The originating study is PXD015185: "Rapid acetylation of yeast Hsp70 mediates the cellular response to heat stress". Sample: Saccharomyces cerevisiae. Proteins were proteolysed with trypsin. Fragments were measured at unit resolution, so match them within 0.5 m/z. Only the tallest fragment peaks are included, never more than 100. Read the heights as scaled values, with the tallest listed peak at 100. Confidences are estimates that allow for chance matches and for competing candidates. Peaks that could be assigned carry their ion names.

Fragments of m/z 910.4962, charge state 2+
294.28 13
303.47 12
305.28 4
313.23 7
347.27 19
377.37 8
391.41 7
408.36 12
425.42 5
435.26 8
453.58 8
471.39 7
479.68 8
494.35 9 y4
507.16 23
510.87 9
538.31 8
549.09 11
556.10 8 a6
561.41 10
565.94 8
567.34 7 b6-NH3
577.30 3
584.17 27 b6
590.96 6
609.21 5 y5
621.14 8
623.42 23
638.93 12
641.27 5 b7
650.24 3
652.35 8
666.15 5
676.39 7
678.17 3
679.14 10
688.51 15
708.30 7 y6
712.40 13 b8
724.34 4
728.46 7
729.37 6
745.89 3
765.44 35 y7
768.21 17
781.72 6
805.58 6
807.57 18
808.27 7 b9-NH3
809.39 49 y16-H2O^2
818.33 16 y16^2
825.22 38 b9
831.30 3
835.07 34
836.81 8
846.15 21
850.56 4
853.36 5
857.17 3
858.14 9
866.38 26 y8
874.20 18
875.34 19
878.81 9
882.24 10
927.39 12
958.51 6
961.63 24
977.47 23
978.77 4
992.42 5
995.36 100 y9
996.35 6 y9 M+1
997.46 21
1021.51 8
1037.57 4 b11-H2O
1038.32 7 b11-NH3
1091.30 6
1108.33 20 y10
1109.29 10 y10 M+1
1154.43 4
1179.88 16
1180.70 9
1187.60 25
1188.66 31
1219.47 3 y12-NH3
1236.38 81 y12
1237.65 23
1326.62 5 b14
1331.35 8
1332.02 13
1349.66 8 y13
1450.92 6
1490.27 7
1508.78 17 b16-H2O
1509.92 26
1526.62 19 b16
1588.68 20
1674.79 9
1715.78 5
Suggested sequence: ALQGTIGAIETGVDSIFK [99%]
Formula: C81H134N20O27
Monoisotopic mass: 1818.9727 Da
Mass error: +2.8 ppm
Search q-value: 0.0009
Observed mass: 1818.978 Da
Order not shown by the fragments: A1-L2, Q3-T5, S15-I16, F17-K18